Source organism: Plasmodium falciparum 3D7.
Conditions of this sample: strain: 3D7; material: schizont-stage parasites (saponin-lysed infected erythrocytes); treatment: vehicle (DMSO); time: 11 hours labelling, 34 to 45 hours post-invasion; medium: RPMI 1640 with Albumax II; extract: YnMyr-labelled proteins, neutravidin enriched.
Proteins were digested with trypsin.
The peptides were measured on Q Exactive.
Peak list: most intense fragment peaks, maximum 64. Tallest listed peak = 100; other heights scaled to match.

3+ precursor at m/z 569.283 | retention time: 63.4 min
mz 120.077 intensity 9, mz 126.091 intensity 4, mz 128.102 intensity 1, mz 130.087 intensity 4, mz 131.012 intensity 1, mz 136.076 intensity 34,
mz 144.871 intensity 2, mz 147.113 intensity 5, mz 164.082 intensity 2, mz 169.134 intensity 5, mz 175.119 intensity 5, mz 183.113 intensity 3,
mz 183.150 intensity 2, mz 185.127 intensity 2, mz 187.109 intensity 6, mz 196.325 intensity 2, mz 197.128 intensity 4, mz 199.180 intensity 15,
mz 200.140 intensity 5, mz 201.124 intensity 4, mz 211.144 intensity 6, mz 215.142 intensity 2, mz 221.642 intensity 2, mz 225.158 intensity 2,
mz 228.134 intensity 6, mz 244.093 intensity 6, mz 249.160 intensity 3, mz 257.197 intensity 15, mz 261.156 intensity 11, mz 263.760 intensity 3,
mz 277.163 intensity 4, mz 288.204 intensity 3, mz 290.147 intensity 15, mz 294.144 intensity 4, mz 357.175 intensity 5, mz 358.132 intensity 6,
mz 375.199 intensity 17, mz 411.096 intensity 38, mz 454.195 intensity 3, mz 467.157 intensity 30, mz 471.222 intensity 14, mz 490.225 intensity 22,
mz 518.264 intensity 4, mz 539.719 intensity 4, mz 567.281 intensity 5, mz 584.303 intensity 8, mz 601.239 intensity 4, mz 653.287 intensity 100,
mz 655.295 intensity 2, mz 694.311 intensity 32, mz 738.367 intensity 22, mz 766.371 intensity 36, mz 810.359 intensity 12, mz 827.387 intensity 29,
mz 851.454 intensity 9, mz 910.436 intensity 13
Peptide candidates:
#1 LNQDIENLLYDNNK (prob. 99%)
Elemental formula: C73H116N20O27
Monoisotopic mass: 1704.8319 Da
Share of listed intensity explained: 52%
Cleavages seen: 10 of 13
Source protein: Coatomer subunit gamma (PF3D7_1145100, Q8IHR6)
Residues whose order the peaks leave open: L1-N2, Q3-D4, E6-N7
Annotated peaks:
- y1, 147.11
- y2, 261.16
- y3, 375.20
- y4, 490.23
- y5, 653.29
- y6, 766.37
- b2, 228.13
- b4, 471.22
- b5, 584.30
- b7, 827.39
- y1-NH3, 130.09
- b4-NH3, 454.20
- b5-NH3, 567.28
- b7-NH3, 810.36
- a2, 200.14
- internal QD, 244.09
- internal QDI, 357.18
- Imm-Y, 136.08